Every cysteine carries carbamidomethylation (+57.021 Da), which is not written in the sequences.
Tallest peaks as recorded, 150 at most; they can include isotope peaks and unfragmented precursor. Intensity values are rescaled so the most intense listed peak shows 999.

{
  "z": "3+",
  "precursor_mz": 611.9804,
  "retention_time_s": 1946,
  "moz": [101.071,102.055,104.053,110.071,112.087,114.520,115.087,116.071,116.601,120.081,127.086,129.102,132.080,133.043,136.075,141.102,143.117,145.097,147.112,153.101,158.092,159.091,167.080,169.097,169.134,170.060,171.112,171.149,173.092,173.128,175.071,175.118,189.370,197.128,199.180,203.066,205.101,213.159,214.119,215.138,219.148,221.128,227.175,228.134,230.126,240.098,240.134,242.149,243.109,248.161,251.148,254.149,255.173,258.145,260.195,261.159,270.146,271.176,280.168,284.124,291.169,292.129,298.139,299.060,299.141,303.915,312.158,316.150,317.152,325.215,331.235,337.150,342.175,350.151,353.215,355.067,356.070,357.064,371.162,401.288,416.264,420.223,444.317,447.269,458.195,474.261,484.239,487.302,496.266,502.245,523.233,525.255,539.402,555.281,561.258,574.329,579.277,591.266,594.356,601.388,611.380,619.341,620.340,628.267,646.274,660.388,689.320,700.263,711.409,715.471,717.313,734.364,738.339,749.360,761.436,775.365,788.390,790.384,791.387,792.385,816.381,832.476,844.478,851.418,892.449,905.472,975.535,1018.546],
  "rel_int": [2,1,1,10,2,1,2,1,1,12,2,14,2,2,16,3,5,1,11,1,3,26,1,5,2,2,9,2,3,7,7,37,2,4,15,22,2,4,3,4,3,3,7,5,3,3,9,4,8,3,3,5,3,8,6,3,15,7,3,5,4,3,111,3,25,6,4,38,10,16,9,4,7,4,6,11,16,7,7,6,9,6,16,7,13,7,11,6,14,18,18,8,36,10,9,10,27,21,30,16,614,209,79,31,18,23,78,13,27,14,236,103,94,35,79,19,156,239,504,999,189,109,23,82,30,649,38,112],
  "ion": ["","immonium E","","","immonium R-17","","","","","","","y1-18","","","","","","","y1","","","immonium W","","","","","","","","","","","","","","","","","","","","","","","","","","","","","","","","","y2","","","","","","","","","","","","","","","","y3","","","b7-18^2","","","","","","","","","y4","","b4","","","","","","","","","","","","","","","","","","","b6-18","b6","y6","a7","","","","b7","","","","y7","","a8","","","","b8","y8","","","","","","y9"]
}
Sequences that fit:
1. REGDSTAVWATTDLALK [99%]
Modifications: none
Error: -4.1 ppm
Explained intensity: 20%
Bond coverage: 11 of 16
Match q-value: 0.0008
Measured neutral mass: 1832.919 Da
Residues whose order the peaks leave open: R1-D4, S5-T6, T12-D13

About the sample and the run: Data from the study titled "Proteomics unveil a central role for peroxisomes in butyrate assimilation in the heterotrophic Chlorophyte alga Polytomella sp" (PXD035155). The sample comes from Polytomella sp. SAG 198.80. Sample conditions: strain: SAG 198.80; material: cells; medium: HBP medium with butyrate (1 gC/L); time: exponential growth phase. Proteins were proteolysed with trypsin. Instrument of acquisition: Q Exactive HF.